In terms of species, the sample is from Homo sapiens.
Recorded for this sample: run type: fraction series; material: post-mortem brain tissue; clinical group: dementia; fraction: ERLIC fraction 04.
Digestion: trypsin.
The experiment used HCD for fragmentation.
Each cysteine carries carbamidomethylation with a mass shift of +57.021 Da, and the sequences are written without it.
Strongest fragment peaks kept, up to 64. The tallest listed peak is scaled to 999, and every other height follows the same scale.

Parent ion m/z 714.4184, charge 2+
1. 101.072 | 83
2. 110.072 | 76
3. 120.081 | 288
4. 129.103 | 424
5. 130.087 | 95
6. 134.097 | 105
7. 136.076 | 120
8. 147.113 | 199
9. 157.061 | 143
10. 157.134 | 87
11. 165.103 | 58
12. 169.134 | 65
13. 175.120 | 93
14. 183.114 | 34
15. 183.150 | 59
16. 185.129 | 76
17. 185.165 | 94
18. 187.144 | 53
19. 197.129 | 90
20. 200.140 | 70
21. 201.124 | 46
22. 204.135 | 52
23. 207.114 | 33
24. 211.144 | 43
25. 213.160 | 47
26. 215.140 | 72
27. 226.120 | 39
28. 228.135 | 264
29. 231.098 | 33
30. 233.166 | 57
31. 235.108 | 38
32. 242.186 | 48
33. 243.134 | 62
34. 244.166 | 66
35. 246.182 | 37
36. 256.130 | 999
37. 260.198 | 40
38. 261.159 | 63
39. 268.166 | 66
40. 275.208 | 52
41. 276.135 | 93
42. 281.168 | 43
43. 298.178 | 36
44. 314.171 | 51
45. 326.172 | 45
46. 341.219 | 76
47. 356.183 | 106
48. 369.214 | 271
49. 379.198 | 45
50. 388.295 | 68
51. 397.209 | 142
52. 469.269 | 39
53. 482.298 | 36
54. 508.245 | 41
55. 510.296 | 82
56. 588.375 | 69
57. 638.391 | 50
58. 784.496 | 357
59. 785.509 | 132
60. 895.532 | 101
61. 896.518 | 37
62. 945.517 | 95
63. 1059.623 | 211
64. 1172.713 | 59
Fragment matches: 147.113 (y1); 275.208 (y2); 388.295 (y3); 588.375 (y5); 784.496 (y7); 1059.623 (y9); 1172.713 (y10); 157.061 (b1); 256.130 (b2); 369.214 (b3); 129.103 (y1-H2O); 130.087 (y1-NH3); 895.532 (y8-NH3); 228.135 (a2); 341.219 (a3); 169.134 (internal PV-CO); 185.165 (internal VI-CO); 197.129 (internal PV); 213.160 (internal VI); 215.140 (internal EL-CO); 226.120 (internal QP); 233.166 (internal IF-CO); 242.186 (internal LK); 243.134 (internal EL); 261.159 (internal IF); 268.166 (internal PVA); 276.135 (internal FQ); 314.171 (internal AEL); 397.209 (internal PVAE); 510.296 (internal PVAEL); 638.391 (internal PVAELK); 101.072 (Imm-Q); 120.081 (Imm-F)
Sequence: (ac)-NVIFQPVAELKK (confident)
Elemental formula: C67H110N16O18
Precursor error: +2.7 ppm
Share of listed intensity explained: 72%
Source protein: ATP-dependent 6-phosphofructokinase, platelet type (PFKP, Q01813)
Residues: 726-737
Organism: Homo sapiens